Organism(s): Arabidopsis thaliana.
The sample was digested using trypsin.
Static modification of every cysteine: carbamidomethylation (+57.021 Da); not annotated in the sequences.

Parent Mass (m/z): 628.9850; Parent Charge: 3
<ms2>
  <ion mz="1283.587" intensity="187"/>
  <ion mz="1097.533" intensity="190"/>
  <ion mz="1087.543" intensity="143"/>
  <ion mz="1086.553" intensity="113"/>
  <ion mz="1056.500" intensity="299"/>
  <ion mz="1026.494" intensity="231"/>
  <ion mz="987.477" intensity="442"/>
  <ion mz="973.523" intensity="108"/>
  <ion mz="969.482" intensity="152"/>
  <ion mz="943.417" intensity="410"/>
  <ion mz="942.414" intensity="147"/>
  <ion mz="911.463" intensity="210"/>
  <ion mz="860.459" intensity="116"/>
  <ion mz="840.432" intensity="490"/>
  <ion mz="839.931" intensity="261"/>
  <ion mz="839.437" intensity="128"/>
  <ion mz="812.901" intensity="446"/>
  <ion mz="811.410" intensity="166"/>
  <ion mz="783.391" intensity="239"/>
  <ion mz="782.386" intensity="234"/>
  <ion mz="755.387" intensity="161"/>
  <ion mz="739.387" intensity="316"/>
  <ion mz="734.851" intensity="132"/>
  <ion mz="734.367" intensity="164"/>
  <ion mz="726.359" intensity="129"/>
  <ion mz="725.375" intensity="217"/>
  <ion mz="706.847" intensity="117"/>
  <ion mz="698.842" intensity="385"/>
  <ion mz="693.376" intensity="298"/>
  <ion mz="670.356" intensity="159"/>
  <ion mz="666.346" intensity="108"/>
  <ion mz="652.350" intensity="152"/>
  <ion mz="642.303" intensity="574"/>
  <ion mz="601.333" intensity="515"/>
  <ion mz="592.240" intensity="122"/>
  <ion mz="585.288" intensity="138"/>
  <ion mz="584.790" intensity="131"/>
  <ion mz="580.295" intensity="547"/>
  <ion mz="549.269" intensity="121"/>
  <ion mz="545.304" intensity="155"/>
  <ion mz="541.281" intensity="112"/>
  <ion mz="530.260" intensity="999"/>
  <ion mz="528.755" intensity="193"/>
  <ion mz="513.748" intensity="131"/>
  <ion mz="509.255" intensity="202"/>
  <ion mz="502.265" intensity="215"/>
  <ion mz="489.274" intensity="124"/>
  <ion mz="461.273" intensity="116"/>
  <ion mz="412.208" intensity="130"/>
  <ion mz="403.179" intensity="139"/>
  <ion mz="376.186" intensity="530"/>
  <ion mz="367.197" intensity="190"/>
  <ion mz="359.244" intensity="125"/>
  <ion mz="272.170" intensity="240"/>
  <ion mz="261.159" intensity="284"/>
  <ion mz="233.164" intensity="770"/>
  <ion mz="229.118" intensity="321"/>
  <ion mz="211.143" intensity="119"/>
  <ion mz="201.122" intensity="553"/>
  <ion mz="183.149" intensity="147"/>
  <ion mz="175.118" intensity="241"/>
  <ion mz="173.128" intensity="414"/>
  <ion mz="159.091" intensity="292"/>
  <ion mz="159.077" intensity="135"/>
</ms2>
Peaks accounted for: y1 (175.118), y3 (359.244), y5 (545.304), y7 (739.387), y8 (840.432), y9 (911.463), y10 (1026.494), y10²⁺ (513.748), y11 (1097.533), y11²⁺ (549.269), y12²⁺ (584.790), y13 (1283.587), y13²⁺ (642.303), y14²⁺ (698.842), y15²⁺ (755.387), y16²⁺ (812.901), b2 (261.159), b3 (376.186), b4 (489.274), y8-NH3²⁺ (412.208), a2 (233.164), a4 (461.273), y12²⁺ iso1 (585.288)
Assignment: FLDLIDAADATGHADIAR (confidence 0.99)
Modifications: none
Formula: C82H129N23O28
Theoretical neutral mass: 1883.9377 Da
Share of listed intensity explained: 38%
Bond coverage: 13 of 17
Observed mass: 1883.933 Da
Residues whose order the peaks leave open: F1-L2, G12-H13, A14-D15, I16-A17